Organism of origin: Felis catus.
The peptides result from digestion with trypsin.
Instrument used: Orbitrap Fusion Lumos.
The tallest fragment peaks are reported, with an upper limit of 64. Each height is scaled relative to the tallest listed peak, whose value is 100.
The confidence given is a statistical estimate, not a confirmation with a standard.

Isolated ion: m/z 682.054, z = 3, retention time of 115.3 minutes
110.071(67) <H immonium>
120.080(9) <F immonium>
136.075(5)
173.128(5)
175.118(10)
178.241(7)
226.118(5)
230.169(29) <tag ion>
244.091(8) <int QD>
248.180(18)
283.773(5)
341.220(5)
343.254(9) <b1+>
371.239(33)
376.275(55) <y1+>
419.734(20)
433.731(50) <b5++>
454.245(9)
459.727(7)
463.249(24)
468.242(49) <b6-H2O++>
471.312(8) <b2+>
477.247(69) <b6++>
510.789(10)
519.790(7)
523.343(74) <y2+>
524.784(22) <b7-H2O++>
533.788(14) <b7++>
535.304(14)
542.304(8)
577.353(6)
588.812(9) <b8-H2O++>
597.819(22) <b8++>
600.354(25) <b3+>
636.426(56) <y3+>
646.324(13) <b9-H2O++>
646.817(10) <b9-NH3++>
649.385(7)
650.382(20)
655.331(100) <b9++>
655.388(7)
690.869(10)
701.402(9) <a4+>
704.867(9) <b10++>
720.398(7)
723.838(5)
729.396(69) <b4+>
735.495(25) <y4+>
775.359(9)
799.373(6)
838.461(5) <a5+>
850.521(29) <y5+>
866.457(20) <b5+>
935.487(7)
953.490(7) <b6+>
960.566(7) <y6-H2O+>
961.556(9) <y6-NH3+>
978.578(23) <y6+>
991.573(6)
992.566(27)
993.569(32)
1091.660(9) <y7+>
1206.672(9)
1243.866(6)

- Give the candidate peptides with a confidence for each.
  (tmt)-LQEEHSLQDVIFK(tmt), confident